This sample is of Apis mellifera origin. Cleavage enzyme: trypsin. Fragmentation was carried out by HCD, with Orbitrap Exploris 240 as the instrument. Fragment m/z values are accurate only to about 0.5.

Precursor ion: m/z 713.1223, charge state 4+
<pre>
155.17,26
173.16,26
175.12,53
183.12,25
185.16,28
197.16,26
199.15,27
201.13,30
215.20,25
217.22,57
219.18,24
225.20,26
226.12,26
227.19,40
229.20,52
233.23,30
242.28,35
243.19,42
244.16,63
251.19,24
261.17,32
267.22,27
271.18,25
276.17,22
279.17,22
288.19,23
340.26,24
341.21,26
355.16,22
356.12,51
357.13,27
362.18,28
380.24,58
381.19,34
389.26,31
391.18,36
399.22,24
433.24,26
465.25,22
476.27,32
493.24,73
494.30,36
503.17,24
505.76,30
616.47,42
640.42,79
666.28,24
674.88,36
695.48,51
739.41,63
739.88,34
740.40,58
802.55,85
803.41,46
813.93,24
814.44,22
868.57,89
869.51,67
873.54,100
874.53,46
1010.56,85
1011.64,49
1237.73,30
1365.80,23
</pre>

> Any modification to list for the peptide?
No.

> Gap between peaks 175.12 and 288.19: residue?
The distance between the peaks is 113.07, which fits the residue mass of leucine or isoleucine (L/I), 113.08.

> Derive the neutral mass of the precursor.
Mass (neutral) 2848.460 Da, computed as (m/z − 1.00728) × 4.

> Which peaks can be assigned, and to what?
175.12	y1
288.19	y2
201.13	y3++
616.47	y5
802.55	y7
873.54	y8
1010.56	y9
1237.73	y11
1365.80	y12
739.88	y13++
813.93	y14++
243.19	b2
380.24	b3
493.24	b4
640.42	b5
739.41	b6
868.57	b7
271.18	y2-NH3
225.20	b2-H2O
362.18	b3-H2O
476.27	b4-NH3
215.20	a2
803.41	y7 isotope
874.53	y8 isotope
1011.64	y9 isotope

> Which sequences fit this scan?
NQHLFVELDQFIQNLHAGENTIIR (confidence 99%)

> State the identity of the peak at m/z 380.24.
Ion: b3. m/z: 380.24. Corresponds to the first 3 residues (NQH), charge 1+.